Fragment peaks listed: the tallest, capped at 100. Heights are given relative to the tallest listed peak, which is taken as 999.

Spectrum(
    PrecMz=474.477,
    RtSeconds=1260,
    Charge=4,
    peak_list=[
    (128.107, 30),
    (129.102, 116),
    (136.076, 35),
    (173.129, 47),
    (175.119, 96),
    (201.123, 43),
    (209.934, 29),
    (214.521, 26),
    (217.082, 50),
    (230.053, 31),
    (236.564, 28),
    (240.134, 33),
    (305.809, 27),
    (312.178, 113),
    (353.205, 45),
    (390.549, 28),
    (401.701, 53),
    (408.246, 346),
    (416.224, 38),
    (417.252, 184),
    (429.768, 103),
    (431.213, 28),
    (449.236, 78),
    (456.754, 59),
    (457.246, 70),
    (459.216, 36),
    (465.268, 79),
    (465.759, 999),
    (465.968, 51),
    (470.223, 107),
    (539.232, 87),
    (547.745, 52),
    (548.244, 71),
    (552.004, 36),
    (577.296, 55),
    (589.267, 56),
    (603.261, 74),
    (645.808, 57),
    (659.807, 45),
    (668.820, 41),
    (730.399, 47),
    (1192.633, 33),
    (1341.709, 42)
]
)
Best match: DRLTC[Carbamidomethyl]RDC[Carbamidomethyl]QLQHHR
Confidence: 99%
Next best: none in contention
Modified residues: carbamidomethylation on C5 and carbamidomethylation on C8
Intensity explained: 20%
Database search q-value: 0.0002
From protein: E3 ubiquitin-protein ligase TRIM33 (LOC113500246, A0A7E5W7Z8)
Location: 269-282
Organism: Trichoplusia ni
Measured neutral mass: 1893.879 Da
Stretches of unproven order: D1-R6
Ions assigned: y1 +R (175.119), y2 +H (312.178), y3 +H (449.236), y4 +Q (577.296), b6^2 (401.701), b7^2 +D (459.216), b8^2 +C[Carbamidomethyl] (539.232), b9^2 +Q (603.261), b10^2 +L (659.807), parent-17^4 (470.223)

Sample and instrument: Species: Trichoplusia ni. Sample conditions: strain: High Five cells; material: purified recombinant human UBR4/KCMF1/CALM1 complex with copurified insect proteins; extract: HisTrap affinity and size-exclusion purification. The digesting enzyme was Asp-N. The instrument was Orbitrap Exploris 480, and the fragmentation method was HCD.